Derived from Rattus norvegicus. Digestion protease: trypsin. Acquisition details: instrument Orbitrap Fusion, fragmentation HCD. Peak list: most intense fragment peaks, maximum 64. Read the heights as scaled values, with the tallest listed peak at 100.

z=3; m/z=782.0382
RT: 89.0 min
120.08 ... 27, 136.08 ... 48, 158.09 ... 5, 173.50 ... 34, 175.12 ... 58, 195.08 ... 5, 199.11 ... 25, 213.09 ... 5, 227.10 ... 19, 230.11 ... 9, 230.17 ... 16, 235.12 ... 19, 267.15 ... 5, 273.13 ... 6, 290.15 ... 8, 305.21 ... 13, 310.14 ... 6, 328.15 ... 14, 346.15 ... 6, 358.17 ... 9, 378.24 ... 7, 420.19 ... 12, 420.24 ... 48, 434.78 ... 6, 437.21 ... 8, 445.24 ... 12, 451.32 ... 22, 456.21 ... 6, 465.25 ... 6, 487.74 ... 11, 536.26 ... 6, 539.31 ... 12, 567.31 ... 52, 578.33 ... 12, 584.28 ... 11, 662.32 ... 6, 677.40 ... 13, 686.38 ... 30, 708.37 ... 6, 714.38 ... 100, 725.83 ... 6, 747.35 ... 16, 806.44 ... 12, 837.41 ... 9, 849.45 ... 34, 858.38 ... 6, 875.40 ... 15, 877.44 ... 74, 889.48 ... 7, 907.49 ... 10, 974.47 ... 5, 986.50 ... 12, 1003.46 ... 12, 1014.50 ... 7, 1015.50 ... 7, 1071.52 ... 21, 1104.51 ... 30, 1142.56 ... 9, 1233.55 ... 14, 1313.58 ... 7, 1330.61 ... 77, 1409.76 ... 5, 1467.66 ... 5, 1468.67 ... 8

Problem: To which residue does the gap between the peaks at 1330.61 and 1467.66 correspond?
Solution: Measured gap 137.05 versus residue mass 137.06: a match to histidine (H).

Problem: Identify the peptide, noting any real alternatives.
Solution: [+304.2071]-DFFYHPETQQYFFDR, 0.99

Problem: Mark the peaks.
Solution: y(1) = 175.12; y(2) = 290.15; y(3) = 437.21; y(4) = 584.28; y(5) = 747.35; y(6) = 875.40; y(7) = 1003.46; y(8) = 1104.51; y(9) = 1233.55; y(10) = 1330.61; y(11) = 1467.66; b(1) = 420.24; b(2) = 567.31; b(3) = 714.38; b(4) = 877.44; b(5) = 1014.50; y(1)-NH3 = 158.09; y(3)-NH3 = 420.19; y(6)-NH3 = 858.38; y(10)-NH3 = 1313.58; b(8)-H2O^2+ = 662.32; a(2) = 539.31; a(3) = 686.38; a(4) = 849.45; a(5) = 986.50; internal PE-CO = 199.11; internal PE = 227.10; internal TQ = 230.11; internal HP = 235.12; internal PET-H2O = 310.14; internal PET = 328.15; internal TQQ = 358.17; internal PETQ = 456.21; imm. F = 120.08; imm. Y = 136.08; intact tag = 305.21; b(5) isotope = 1015.50; y(11) isotope = 1468.67